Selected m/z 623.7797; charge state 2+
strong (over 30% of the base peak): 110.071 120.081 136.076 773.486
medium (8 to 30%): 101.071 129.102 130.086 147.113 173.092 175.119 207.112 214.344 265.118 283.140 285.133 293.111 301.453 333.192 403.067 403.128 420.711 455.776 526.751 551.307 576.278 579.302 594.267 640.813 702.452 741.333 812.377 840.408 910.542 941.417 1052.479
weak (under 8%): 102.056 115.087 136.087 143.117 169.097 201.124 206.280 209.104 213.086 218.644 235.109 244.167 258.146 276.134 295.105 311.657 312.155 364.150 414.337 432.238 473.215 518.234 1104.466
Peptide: AAYEAFC[+57.0215]TWK, 99%
PTMs: carbamidomethylation on C7
Chemical formula: C58H79N13O16S
Theoretical neutral mass: 1245.5488 Da
Mass error: -3.2 ppm
Matched intensity: 39%
Backbone bonds with an ion: 7 of 9
Precursor neutral mass: 1245.545 Da
Peak labels: Imm-E (102.06) | a2 (115.09) | Imm-F (120.08) | y1-H2O (129.10) | y1-NH3 (130.09) | Imm-Y (136.08) | y1 (147.11) | y2 (333.19) | internal AYE (364.15) | y4 (594.27) | y5 (741.33) | y6 (812.38) | y7 (941.42) | y8 (1104.47)

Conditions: organism=Sus scrofa domesticus. Digestion: trypsin. The peptide ions were fragmented by HCD; the mass spectrometer was Q Exactive HF.